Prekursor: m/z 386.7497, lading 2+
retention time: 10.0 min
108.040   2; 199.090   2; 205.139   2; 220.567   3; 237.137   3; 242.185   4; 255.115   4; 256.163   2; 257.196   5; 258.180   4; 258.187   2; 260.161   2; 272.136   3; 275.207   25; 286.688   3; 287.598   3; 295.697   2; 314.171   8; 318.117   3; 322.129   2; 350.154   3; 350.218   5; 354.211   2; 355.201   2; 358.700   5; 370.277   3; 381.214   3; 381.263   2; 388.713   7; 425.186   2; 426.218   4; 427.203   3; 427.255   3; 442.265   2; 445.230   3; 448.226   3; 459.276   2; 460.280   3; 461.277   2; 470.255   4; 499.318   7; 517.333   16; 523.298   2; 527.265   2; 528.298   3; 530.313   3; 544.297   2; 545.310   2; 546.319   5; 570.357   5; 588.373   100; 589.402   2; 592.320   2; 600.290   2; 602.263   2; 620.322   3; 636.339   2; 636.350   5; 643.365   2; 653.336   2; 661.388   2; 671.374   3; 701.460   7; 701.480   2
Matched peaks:
ion	m/z
y2	275.207
y4	517.333
y5	588.373
y6	701.460
b3	256.163
y2-H2O	257.196
y2-NH3	258.180
y3-H2O	370.277
y4-H2O	499.318
y5-H2O	570.357
internal LK	242.185
internal LAE	314.171
internal LAEL	427.255
internal AELK	442.265
Best match: ALAELKK
Conf.: 45%
Other contenders: AIAEIKK 45%
I/L variants: identical fragment masses.
Precursor neutral mass: 771.485 Da

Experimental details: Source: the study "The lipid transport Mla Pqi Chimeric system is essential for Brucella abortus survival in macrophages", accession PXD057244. Organism(s): Brucella abortus. Experimental condition: material: cell lysate; extract: Strep-tag affinity pull-down of MpcA (MagStrep XT beads). The sample was digested using trypsin. Instrument: timsTOF Pro.